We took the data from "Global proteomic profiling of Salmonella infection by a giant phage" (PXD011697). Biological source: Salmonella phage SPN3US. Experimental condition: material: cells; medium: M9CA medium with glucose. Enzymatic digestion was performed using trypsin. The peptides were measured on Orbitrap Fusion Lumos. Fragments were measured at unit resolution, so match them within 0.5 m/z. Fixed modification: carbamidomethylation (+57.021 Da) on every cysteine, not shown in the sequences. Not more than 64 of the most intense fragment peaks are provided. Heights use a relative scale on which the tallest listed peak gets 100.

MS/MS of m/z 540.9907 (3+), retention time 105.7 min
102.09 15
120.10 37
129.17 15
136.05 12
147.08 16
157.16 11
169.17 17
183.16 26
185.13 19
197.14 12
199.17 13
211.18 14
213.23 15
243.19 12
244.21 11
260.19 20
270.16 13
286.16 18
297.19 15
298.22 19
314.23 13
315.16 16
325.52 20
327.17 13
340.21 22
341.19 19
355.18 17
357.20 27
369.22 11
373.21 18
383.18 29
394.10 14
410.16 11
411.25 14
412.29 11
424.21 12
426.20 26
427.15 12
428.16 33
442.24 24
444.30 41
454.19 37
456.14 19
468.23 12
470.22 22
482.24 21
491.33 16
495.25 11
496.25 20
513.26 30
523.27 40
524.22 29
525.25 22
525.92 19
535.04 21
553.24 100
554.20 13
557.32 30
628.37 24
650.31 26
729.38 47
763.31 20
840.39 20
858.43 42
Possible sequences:
1) APDGIVPIETAIALLK (confidence 99%)
PTMs: none
Intensity explained: 35%
Observed mass: 1619.950 Da
Peak assignments: 147.08: y(1), 260.19: y(2), 355.18: y(3)-18, 373.21: y(3), 426.20: y(4)-18 or a(5), 444.30: y(4), 454.19: b(5), 553.24: b(6), 554.20: b(6) 13C, 557.32: y(5), 628.37: y(6), 650.31: b(7), 729.38: y(7), 763.31: b(8), 858.43: y(8)